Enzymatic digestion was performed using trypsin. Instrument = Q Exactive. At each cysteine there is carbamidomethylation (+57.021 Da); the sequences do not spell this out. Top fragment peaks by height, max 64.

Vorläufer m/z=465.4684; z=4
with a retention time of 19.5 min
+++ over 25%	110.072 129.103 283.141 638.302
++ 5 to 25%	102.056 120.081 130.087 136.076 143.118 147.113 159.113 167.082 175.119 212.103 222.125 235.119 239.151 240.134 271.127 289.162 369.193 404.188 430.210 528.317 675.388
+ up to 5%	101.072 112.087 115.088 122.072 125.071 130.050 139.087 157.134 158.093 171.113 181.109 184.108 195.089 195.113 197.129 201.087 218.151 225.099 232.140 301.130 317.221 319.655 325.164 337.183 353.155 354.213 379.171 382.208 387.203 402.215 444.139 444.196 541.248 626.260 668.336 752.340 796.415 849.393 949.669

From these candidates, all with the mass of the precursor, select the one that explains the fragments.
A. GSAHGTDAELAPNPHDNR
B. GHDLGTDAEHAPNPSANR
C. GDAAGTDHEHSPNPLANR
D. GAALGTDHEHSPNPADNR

A (GSAHGTDAELAPNPHDNR).

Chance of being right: 99%
Identified fragments:
ion	m/z
Imm-E	102.056
Imm-H	110.072
Imm-R-17	112.087
y1-17	158.093
y1	175.119
y4^2	271.127
int(APN)	283.141
y2	289.162
y5^2	319.655
a4	325.164
b4	353.155
y3	404.188
y4	541.248
b7	626.260
y5	638.302
y6	752.340
y7	849.393